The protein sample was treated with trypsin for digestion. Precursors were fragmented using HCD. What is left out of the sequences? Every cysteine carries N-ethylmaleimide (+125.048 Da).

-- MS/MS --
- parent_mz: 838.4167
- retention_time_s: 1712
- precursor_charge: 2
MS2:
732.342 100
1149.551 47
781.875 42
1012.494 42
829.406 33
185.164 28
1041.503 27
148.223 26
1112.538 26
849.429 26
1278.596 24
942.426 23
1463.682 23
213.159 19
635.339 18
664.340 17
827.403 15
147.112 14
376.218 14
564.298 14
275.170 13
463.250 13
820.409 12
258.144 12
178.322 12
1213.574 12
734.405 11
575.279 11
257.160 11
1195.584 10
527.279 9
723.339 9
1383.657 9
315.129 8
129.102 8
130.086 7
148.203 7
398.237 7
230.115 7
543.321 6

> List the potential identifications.
IVGQEHYDVATSTQK
How sure: very strong, 99%

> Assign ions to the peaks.
y1-H2O at 129.102 | y1-NH3 at 130.086 | y1 at 147.112 | a2 at 185.164 | b2 at 213.159 | int. TQ at 230.115 | y2-H2O at 257.160 | y2-NH3 at 258.144 | y2 at 275.170 | int. GQE at 315.129 | y3 at 376.218 | b4 at 398.237 | y4 at 463.250 | b5 at 527.279 | y5 at 564.298 | y10++ at 575.279 | y6 at 635.339 | b6 at 664.340 | y13-H2O++ at 723.339 | y13++ at 732.342 | y7 at 734.405 | y14++ at 781.875 | b7 at 827.403 | precursor-H2O++ at 829.406 | y8 at 849.429 | b8 at 942.426 | y9 at 1012.494 | b9 at 1041.503 | b10 at 1112.538 | y10 at 1149.551 | b11-H2O at 1195.584 | b11 at 1213.574 | y11 at 1278.596 | b13-H2O at 1383.657 | y13 at 1463.682